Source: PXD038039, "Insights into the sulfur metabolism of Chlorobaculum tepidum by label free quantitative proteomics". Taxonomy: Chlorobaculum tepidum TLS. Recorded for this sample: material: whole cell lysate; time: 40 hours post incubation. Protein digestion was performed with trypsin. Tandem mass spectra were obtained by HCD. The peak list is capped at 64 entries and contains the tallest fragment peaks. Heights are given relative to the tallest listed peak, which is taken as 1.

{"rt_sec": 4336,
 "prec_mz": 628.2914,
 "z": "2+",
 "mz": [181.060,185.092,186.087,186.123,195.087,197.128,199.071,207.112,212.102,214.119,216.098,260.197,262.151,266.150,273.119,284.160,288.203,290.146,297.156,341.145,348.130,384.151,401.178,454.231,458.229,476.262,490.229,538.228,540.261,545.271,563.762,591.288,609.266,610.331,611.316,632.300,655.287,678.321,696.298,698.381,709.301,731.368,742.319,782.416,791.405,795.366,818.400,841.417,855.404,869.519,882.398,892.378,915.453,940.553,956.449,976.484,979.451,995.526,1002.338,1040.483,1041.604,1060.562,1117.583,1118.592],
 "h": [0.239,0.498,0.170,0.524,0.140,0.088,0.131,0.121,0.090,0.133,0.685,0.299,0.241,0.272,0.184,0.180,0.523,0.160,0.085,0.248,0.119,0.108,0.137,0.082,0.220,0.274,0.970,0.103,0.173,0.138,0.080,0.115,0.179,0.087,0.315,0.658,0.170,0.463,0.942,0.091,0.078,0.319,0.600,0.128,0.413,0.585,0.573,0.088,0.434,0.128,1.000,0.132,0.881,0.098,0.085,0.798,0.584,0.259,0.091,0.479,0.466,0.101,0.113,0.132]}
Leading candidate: SQGQLSDAFM[+15.9949]R
Confidence in the match: confident, 99%
Chemical formula: C51H82N16O19S; Monoisotopic mass: 1254.5663 Da; Intensity explained: 27%; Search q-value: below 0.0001; Residues the ladder does not order: S1-Q2, A8-R11
Peak assignments: 199.07 -> b2-NH3, 216.10 -> b2, 273.12 -> b3, 384.15 -> b4-NH3, 401.18 -> b4, 476.26 -> y4-CH4SO, 540.26 -> y4, 591.29 -> y5-CH4SO, 655.29 -> y5, 678.32 -> y6-CH4SO, 742.32 -> y6, 791.41 -> y7-CH4SO, 855.40 -> y7, 976.48 -> y9-CH4SO, 1040.48 -> y9
Apparently also in the isolation window: AGFPSVSAM[+15.9949]ESR/2 at m/z 627.79, with 262.15 -> y2, 538.23 -> y4, 609.27 -> y5, 696.30 -> y6, 795.37 -> y7, 882.40 -> y8, 979.45 -> y9